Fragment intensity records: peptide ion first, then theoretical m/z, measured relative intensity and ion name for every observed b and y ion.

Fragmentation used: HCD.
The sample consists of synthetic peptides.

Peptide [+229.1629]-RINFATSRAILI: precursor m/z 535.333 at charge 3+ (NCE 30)
132.102;781 y1
193.639;94 b1(2+)
245.186;1000 y2
293.208;156 y5(2+)
307.203;312 b3(2+)
380.737;312 b4(2+)
416.256;812 b5(2+)
466.779;156 b6(2+)
510.295;94 b7(2+)
588.346;125 b8(2+)
623.865;125 b9(2+)
680.407;344 b10(2+)
736.949;562 b11(2+)
773.488;875 y7
844.525;375 y8
991.594;125 y9

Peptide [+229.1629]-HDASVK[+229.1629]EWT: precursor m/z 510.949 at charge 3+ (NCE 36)
120.066;110 y1
184.118;70 b1(2+)
241.632;360 b2(2+)
277.150;320 b3(2+)
306.145;70 y2
320.666;230 b4(2+)
367.229;230 b1
482.256;420 b2
548.829;700 b6(2+)
553.293;220 b3
613.351;1000 b7(2+)
640.325;490 b4
706.390;20 b8(2+)
739.394;80 b5
792.445;190 y4
891.514;30 y5
978.546;30 y6

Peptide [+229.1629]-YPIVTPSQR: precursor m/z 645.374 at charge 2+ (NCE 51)
175.119;990 y1
303.178;140 y2
390.210;60 y3
393.234;1000 b1
487.262;250 y4
490.286;310 b2
588.310;130 y5
603.370;380 b3
687.378;150 y6
702.439;80 b4
800.462;30 y7
803.486;20 b5
897.515;70 y8

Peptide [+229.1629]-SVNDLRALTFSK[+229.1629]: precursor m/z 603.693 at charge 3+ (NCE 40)
317.202;130 b1
376.276;120 y1
416.271;90 b2
457.766;70 b6(2+)
463.308;210 y2
493.285;20 b7(2+)
526.327;40 y7(2+)
530.314;130 b3
582.869;1000 y8(2+)
600.351;20 b9(2+)
610.376;180 y3
640.382;10 y9(2+)
645.341;990 b4
697.404;20 y10(2+)
711.424;240 y4
717.401;20 b11(2+)
746.938;20 y11(2+)
758.425;70 b5
824.508;100 y5
895.545;150 y6

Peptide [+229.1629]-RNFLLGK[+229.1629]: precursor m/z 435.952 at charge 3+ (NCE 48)
193.639;493 b1(2+)
250.661;690 b2(2+)
324.195;268 b3(2+)
376.276;268 y1
380.737;113 b4(2+)
386.271;169 b1
433.297;1000 y2
437.279;28 b5(2+)
465.790;14 b6(2+)
500.314;127 b2
546.381;437 y3
647.383;141 b3
659.465;42 y4
760.467;56 b4

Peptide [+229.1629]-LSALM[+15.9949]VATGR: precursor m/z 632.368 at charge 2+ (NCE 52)
175.119;560 y1
232.140;560 y2
333.188;100 y3
343.254;500 b1
404.225;140 y4
430.286;660 b2
501.323;1000 b3
503.294;150 y5
614.407;740 b4
761.443;20 b5

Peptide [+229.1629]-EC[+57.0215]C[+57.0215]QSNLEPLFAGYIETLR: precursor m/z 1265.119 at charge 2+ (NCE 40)
175.119;330 y1
288.203;70 y2
359.213;370 b1
389.251;240 y3
518.293;70 y4
519.243;210 b2
631.377;80 y5
679.274;230 b3
794.441;50 y6
807.333;300 b4
851.462;130 y7
894.365;200 b5
922.499;180 y8
1008.408;650 b6
1069.568;170 y9
1121.492;310 b7
1182.652;30 y10
1250.534;550 b8
1279.704;1000 y11
1347.587;40 b9
1408.747;150 y12
1460.671;70 b10
1521.831;150 y13
1635.874;70 y14
1722.906;100 y15
1850.965;30 y16

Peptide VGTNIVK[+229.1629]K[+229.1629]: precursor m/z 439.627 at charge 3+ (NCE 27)
157.097;60 b2
258.145;40 b3
367.270;320 y2(2+)
376.276;260 y1
416.805;1000 y3(2+)
473.347;340 y4(2+)
485.272;60 b5
530.368;370 y5(2+)
580.892;110 y6(2+)
609.403;470 y7(2+)

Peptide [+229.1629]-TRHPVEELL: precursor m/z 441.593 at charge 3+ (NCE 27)
132.102;180 y1
245.186;20 y2
312.693;10 b3(2+)
410.753;30 b5(2+)
475.274;100 b6(2+)
539.796;1000 b7(2+)
596.338;540 b8(2+)
1078.584;10 b7

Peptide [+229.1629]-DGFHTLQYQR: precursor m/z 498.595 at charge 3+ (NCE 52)
175.119;320 y1
303.178;60 y2
343.677;50 b4(2+)
345.197;610 b1
394.200;30 b5(2+)
402.219;1000 b2
466.241;80 y3
549.287;620 b3
594.299;70 y4
686.346;30 b4
707.383;50 y5
808.431;30 y6

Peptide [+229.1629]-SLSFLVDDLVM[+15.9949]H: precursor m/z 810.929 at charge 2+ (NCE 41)
156.077;1000 y1
303.112;220 y2
317.202;250 b1
402.181;30 y3
430.286;220 b2
515.265;10 y4
517.318;370 b3
664.387;710 b4
777.471;660 b5
876.539;130 b6
991.566;150 b7
1106.593;510 b8
1219.677;90 b9
1318.746;20 b10

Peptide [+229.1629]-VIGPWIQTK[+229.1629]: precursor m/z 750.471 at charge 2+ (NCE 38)
329.239;1000 b1
376.276;300 y1
442.323;460 b2
477.323;320 y2
499.344;320 b3
501.303;30 y6(2+)
596.397;20 b4
605.382;380 y3
718.466;210 y4
782.476;160 b5
895.560;100 b6
904.545;50 y5
1001.598;160 y6
1023.619;70 b7
1058.620;260 y7
1124.667;30 b8
1171.704;170 y8

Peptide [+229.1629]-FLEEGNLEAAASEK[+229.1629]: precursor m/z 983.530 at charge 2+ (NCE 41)
376.276;450 y1
377.239;1000 b1
490.323;410 b2
505.318;140 y2
592.350;240 y3
619.365;400 b3
663.387;160 y4
734.425;110 y5
748.408;190 b4
805.462;220 y6
919.472;300 b6
934.504;50 y7
1032.556;100 b7
1047.588;30 y8
1161.599;140 b8
1218.653;20 y10
1232.636;60 b9
1303.673;30 b10
1347.695;10 y11
1374.710;10 b11